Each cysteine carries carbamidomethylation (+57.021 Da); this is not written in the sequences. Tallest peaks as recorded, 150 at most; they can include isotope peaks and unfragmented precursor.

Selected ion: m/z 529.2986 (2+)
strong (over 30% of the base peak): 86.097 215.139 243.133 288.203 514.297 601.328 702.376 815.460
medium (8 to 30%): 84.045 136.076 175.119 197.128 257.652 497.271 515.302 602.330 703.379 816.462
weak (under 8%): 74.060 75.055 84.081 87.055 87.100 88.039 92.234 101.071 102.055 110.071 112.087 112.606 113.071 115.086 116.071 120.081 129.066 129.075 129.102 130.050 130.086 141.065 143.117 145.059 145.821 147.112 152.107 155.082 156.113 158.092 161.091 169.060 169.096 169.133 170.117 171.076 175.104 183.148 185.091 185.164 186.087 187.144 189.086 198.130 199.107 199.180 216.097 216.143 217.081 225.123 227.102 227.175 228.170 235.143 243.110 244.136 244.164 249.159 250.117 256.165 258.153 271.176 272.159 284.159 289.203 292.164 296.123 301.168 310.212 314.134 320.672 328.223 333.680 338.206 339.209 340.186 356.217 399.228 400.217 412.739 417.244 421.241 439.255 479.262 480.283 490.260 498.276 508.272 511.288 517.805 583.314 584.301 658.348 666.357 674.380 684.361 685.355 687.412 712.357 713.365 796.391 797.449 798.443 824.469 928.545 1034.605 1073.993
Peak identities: 175.119 = y1 +R, 288.203 = y2 +L, 417.244 = y3 +E, 514.297 = y4 +P, 257.652 = y4++, 601.328 = y5 +S, 301.168 = y5++, 702.376 = y6 +T, 815.460 = y7 +L, 928.545 = y8 +L, 243.133 = b2 +EL, 356.217 = b3 +L, 158.092 = y1-NH3, 271.176 = y2-NH3, 400.217 = y3-NH3, 497.271 = y4-NH3, 583.314 = y5-H2O, 584.301 = y5-NH3, 292.164 = y5-H2O++, 684.361 = y6-H2O, 685.355 = y6-NH3, 797.449 = y7-H2O, 225.123 = b2-H2O, 338.206 = b3-H2O, 439.255 = b4-H2O, 102.055 = a1, 215.139 = a2, 328.223 = a3, 161.091 = TS-CO internal, 171.076 = TS-H2O internal, 185.091 = SP internal, 189.086 = TS internal, 199.107 = PE-CO internal, 199.180 = LL-CO internal, 227.102 = PE internal, 227.175 = LL internal, 296.123 = SPE-H2O internal, 314.134 = SPE internal, 340.186 = PEL internal, 74.060 = immonium T, 84.045 = immonium E-H2O, 86.097 = immonium L/I, 112.087 = immonium R-NH3, 87.100 = immonium L/I isotope, 216.143 = a2 isotope, 244.136 = b2 isotope, 258.153 = y4++ isotope, 289.203 = y2 isotope, 339.209 = b3-H2O isotope, 498.276 = y4-NH3 isotope, 515.302 = y4 isotope, 602.330 = y5 isotope, 703.379 = y6 isotope, 816.462 = y7 isotope
Proposed peptide: ELLTSPELR
Conf.: high, 99%
Monoisotopic mass: 1056.5815 Da | Mass error: +1.1 ppm | Matched intensity: 80% | Protein: SLC2A1 (MEDL_19774, A0A8S3RGE2) | Residues: 344-352 | Measured neutral mass: 1056.583 Da | Residues whose order the peaks leave open: none

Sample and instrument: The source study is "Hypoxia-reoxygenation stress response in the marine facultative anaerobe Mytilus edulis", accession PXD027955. Derived from Mytilus edulis. Sample details: material: digestive gland mitochondria; extract: phosphoprotein enrichment; treatment: normoxic control. The proteins had been digested by trypsin. The instrument used was Q Exactive.